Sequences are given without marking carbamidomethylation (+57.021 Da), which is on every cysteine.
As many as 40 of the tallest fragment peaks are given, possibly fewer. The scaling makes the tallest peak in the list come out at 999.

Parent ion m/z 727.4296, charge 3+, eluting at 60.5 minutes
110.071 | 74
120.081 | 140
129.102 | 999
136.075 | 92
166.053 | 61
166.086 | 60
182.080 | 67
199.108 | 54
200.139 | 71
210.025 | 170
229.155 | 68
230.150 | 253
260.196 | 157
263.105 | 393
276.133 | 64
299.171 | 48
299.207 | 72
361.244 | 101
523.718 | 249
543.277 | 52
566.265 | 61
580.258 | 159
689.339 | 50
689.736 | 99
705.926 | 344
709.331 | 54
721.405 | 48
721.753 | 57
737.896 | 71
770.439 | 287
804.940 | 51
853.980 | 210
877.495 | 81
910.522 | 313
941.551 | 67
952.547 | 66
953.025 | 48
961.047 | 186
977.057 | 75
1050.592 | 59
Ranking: {"KVAKEVDPQGQRTIGVITKL": "90%"}
PTMs: none | Intensity explained: 35% | Cleavages seen: 7 of 19 | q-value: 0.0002 | Protein: Dynamin-1 (DNM1, Q05193) | Location: 188-207 | Precursor neutral mass: 2179.267 Da
Fragment ions: 229.155 is y4-NH3²⁺; 260.196 is y2; 299.207 is b3; 361.244 is y3; 705.926 is y13²⁺; 721.753 is parent-NH3³⁺; 770.439 is b7; 853.980 is b16²⁺; 877.495 is y16²⁺; 910.522 is b17²⁺; 961.047 is b18²⁺; 977.057 is y18²⁺

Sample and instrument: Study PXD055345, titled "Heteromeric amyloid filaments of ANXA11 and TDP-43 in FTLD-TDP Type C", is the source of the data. The sample was prepared from Homo sapiens. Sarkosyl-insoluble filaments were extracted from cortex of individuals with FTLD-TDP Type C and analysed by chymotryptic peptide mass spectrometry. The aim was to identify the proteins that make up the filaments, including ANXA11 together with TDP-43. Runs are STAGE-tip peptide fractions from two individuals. Sample details: material: prefrontal cortex, sarkosyl-insoluble filament extract; clinical group: FTLD-TDP type C; extract: sarkosyl-insoluble, chymotrypsin digest; fraction: 1. enzyme=chymotrypsin. The peptide ions were fragmented by HCD; the mass spectrometer was Q Exactive Plus.